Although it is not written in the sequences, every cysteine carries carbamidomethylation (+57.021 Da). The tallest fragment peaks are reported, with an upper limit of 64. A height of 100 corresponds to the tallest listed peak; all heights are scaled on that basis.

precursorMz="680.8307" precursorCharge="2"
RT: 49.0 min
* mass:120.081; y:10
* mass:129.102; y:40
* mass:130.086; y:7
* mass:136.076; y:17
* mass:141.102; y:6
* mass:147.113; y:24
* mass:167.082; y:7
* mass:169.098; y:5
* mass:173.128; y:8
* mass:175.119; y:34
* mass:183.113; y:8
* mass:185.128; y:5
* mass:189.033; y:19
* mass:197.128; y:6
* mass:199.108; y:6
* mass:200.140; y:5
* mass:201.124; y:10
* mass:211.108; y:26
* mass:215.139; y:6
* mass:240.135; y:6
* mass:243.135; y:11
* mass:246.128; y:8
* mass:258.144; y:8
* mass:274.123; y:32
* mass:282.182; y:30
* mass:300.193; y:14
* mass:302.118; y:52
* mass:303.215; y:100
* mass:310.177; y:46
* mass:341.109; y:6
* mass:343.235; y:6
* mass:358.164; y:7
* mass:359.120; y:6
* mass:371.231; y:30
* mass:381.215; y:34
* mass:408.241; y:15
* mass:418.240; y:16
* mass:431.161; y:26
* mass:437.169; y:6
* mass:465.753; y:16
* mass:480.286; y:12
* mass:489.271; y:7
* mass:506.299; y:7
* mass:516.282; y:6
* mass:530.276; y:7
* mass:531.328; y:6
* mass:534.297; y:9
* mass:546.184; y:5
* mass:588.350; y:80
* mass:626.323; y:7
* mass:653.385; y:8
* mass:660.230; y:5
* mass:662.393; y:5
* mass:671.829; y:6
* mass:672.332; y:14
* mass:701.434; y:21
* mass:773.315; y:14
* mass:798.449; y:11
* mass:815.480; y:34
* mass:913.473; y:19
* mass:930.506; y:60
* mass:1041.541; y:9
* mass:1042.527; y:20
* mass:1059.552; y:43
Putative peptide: (fo)-CLEDNLGIDKR, 90%
Calculated monoisotopic mass: 1359.6453 Da; Matched intensity: 60%; Precursor neutral mass: 1359.647 Da; Residues whose order the peaks leave open: none
Assignments: y1 at 175.119, b1 at 189.033, int(LE-CO) at 215.139, int(LE) at 243.135, a2 at 274.123, b2 at 302.118, y2 at 303.215, int(EDN-H2O) at 341.109, int(LED) at 358.164, int(EDN) at 359.120, y7^2 at 408.241, y3 at 418.240, b3 at 431.161, y8^2 at 465.753, y9^2 at 530.276, y4 at 531.328, b4 at 546.184, y5 at 588.350, b5 at 660.230, prec-H2O^2 at 671.829, y6 at 701.434, b6 at 773.315, y7-NH3 at 798.449, y7 at 815.480, y8-NH3 at 913.473, y8 at 930.506, y9-H2O at 1041.541, y9-NH3 at 1042.527, y9 at 1059.552

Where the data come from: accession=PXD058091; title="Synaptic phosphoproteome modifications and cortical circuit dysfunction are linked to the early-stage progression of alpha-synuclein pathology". The biological material was derived from Mus musculus. Experimental condition: strain: C57; material: sensorimotor cortex homogenate; treatment: alpha-synuclein preformed fibrils; time: 3 months post-injection; extract: phosphopeptide enrichment (PolyMAC). Proteins were digested with trypsin. MS instrument: Orbitrap Fusion Lumos | fragmentation: HCD.